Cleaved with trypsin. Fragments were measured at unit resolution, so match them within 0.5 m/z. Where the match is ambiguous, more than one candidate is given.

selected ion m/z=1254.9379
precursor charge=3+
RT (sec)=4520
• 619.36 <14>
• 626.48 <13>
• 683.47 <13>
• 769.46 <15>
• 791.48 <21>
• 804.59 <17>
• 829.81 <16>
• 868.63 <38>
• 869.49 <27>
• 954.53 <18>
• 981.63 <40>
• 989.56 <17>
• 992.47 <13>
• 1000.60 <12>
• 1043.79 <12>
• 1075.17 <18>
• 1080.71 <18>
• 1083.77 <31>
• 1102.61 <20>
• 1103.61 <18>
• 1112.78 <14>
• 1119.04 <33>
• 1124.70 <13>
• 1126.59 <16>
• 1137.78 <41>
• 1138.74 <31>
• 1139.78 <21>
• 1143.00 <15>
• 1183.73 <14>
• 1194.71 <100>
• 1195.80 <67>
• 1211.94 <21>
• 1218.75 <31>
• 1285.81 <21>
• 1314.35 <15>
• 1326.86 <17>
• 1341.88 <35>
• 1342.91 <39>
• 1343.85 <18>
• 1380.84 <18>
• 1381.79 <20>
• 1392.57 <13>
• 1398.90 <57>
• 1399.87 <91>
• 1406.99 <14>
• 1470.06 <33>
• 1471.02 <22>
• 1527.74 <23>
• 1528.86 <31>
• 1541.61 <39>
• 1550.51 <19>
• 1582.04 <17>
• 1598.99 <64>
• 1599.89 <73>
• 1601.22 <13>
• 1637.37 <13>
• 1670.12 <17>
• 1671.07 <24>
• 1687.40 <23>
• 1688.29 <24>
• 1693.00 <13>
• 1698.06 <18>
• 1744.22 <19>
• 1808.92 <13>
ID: AGKNPGDEGYIDYFAPIVADAEAGFGGVLNAYELMK
Reliability: 99%
Alternative assignments: -
Molecular formula: C171H252N40O54S
Intensity explained: 50%
Order not fixed by the main ion series: A1-E8, G9-Y10, D12-F14, A15-V18, A19-D20, N30-A31, Y32-K36
Ion assignments:
- 683.47: y5
- 868.63: y7 +NA
- 981.63: y8 +L
- 1080.71: y9 +V
- 1137.78: y10 +G
- 1194.71: y11 +G
- 1341.88: y12 +F
- 1398.90: y13 +G
- 1470.06: y14 +A
- 1598.99: y15 +E
- 1670.12: y16 +A
- 1119.04: y22²⁺
- 769.46: b8
- 989.56: b10 +GY
- 1102.61: b11 +I
- 1527.74: b14 +DYF
- 954.53: b18²⁺
- 1211.94: b24²⁺
- 1380.84: b13 or y13-H2O
- 869.49: y7 iso1
- 1138.74: y10 iso1
- 1195.80: y11 iso1
- 1471.02: y14 iso1
- 1599.89: y15 iso1